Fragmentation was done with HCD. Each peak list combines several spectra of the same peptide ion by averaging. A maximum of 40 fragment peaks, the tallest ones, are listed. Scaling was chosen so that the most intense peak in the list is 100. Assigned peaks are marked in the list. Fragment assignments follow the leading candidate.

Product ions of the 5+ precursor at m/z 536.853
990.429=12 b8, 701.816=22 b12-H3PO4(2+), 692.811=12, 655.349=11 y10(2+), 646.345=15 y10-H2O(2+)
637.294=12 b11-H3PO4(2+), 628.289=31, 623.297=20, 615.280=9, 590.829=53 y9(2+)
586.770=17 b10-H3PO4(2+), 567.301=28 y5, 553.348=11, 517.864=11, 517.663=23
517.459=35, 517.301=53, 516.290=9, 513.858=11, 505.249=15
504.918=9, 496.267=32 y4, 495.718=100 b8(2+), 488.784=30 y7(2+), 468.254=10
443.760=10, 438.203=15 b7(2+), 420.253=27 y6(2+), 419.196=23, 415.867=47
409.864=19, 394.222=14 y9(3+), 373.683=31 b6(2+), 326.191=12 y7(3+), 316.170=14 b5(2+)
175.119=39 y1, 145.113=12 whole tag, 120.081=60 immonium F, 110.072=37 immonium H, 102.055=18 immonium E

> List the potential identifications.
[iTRAQ4plex]-ASRGDDEDIS[Phospho]TEFGHK[iTRAQ4plex]APSHR
P(correct): 85%
Competing matches: [iTRAQ4plex]-ASRGDDEDIST[Phospho]EFGHK[iTRAQ4plex]APSHR 15%
These differ only in where the modification sits.

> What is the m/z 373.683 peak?
The peak at m/z 373.683 is the ion b6(2+), which here means the first 6 residues (ASRGDD), charge 2+.

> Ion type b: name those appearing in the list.
b5, b6, b7 and b8.